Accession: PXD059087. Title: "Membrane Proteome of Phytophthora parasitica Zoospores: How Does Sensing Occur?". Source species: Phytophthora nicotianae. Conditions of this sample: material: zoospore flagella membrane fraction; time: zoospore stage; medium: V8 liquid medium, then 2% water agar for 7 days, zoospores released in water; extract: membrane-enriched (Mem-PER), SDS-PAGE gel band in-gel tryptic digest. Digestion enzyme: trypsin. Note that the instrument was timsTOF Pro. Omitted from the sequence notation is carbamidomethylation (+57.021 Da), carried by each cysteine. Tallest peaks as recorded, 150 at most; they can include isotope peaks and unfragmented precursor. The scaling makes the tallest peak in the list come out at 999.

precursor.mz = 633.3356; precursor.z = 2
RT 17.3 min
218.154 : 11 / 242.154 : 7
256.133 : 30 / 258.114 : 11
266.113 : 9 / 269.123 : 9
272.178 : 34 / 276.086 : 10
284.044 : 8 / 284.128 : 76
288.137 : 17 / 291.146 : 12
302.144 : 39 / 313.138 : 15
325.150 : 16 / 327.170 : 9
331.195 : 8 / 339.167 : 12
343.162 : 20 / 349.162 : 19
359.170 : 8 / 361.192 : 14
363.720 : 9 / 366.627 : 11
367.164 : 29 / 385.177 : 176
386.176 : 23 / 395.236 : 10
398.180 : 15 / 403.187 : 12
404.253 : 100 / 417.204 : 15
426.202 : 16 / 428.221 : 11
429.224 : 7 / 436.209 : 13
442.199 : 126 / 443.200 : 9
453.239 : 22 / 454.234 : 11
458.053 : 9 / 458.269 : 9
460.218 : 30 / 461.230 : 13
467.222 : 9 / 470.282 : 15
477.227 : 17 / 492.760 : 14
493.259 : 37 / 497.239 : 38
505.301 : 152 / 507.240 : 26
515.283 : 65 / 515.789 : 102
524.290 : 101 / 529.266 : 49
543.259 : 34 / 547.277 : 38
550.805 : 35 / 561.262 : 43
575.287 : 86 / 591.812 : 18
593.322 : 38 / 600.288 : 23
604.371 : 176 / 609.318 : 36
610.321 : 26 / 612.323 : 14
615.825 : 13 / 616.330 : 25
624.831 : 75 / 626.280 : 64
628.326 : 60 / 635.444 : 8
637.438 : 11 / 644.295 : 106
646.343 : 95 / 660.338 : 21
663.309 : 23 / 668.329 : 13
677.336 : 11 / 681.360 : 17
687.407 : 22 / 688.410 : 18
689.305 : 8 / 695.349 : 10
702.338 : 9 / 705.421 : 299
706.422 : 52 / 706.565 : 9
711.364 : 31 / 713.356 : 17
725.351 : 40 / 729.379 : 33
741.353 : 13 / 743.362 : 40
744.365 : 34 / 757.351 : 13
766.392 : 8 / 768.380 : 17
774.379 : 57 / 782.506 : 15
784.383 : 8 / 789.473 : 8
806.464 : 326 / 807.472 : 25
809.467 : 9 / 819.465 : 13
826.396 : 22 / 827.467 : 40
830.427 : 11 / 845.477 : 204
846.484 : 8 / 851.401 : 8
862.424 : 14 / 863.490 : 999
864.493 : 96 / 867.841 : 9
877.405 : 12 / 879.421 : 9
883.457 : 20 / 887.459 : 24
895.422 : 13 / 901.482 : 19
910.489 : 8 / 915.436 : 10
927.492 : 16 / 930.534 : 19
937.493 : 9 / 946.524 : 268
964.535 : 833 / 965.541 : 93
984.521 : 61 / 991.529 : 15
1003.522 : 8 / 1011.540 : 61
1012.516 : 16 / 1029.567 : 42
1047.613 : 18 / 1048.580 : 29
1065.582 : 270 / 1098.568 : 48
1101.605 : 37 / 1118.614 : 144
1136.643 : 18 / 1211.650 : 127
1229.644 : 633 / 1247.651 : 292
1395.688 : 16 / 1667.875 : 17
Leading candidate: (+42.01)-SATTGTTVTSVAK - near certain, 99%
Modifications: acetylation on the N-terminus | Elemental formula: C52H92N14O22 | Calculated monoisotopic mass: 1264.6511 Da | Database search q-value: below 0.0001 | Precursor neutral mass: 1264.657 Da
Fragment ions:
218.154  y2
284.128  b3-H2O
385.177  b4-H2O
403.187  b4
404.253  y4
442.199  b5-H2O
443.200  b5-H2O 13C
505.301  y5
524.290  y11-H2O++
561.262  b6
604.371  y6
624.831  prec-NH3++
644.295  b7-H2O
687.407  y7-H2O
688.410  y7-H2O 13C
705.421  y7
706.422  y7 13C
743.362  b8-H2O
744.365  b8-H2O 13C
806.464  y8
807.472  y8 13C
845.477  y9-H2O
846.484  y9-H2O 13C
862.424  b9
863.490  y9
864.493  y9 13C
946.524  y10-H2O
964.535  y10
965.541  y10 13C
1065.582  y11
1118.614  y12-H2O
1136.643  y12